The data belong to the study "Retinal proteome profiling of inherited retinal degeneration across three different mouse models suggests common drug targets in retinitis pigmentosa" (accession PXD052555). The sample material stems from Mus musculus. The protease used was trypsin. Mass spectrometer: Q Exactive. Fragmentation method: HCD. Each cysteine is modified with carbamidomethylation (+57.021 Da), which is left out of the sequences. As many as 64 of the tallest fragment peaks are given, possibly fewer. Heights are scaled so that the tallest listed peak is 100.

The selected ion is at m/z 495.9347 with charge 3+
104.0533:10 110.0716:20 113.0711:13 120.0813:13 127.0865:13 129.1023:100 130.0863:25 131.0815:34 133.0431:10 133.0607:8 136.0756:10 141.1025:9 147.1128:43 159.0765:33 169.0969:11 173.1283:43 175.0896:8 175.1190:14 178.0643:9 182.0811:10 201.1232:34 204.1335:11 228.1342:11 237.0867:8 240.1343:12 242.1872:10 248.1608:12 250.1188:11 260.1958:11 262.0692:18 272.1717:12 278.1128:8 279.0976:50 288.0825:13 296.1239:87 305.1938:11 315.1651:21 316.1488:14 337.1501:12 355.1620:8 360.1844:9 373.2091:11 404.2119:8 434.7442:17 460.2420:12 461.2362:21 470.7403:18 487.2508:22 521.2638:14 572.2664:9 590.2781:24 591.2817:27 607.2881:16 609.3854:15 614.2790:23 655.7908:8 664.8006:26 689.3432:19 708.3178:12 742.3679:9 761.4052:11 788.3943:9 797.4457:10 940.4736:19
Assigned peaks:
y1 +K	147.1128
y4 +AGE	404.2119
y5 +G	461.2362
y6 +E	590.2781
y7 +V	689.3432
b2 +IK	242.1872
b8	797.4457
y1-H2O	129.1023
y1-NH3	130.0863
y3-H2O	315.1651
y3-NH3	316.1488
y6-H2O	572.2664
Sequence: IKPAATSQVEGAGEK
Estimated probability: 90%
Mass error: -0.8 ppm | Intensity explained: 26% | Bond coverage: 6 of 14 | Precursor neutral mass: 1484.782 Da | Order not shown by the fragments: I1-K2, P3-Q8, A12-E14